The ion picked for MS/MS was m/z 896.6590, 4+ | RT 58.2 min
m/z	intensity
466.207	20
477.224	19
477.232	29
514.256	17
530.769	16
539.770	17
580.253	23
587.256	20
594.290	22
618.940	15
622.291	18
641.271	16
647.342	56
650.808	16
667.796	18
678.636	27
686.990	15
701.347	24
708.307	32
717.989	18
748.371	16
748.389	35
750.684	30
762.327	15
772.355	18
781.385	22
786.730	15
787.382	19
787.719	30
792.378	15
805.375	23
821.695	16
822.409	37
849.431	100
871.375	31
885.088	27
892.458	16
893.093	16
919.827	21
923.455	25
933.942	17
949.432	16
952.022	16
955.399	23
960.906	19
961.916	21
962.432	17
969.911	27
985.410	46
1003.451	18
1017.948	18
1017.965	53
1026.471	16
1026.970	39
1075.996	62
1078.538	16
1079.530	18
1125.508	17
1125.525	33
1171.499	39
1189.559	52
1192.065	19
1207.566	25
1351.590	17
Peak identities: y4 at 466.207; y5 +N at 580.253; y6 +Q at 708.307; y7 +Y at 871.375; y8 +N at 985.410; y9 +W at 1171.499; b19++ at 969.911; b20++ +I at 1026.471; b21++ +V at 1075.996; b22++ +V at 1125.525; b22+++ at 750.684; y25-H2O++ at 1351.590; b19-H2O++ at 960.906
Candidate: MYFLTAHHCGMGTASTAASIVVYWNYQNSTCR (highly likely, 90%)
Elemental formula: C157H231N43O46S4 | Theoretical neutral mass: 3582.5941 Da | Share of listed intensity explained: 24% | Bonds covered: 10 of 31 | Protein: Protease 1 (P15636) | Residues: 255-286 | Protein's organism: Achromobacter lyticus | Observed mass: 3582.607 Da

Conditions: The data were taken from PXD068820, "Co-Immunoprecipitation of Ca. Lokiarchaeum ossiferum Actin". The sample material stems from Candidatus Lokiarchaeum ossiferum. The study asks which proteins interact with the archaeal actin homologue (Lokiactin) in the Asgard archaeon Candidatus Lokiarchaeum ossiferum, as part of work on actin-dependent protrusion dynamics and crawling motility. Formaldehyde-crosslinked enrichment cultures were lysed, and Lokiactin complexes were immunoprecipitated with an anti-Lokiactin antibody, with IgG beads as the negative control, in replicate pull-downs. Experimental condition: material: formaldehyde-crosslinked cell lysate; treatment: anti-Lokiactin antibody pull-down; extract: immunoprecipitation, on-bead digest. Protein digestion was performed with trypsin. Source instrument: timsTOF HT.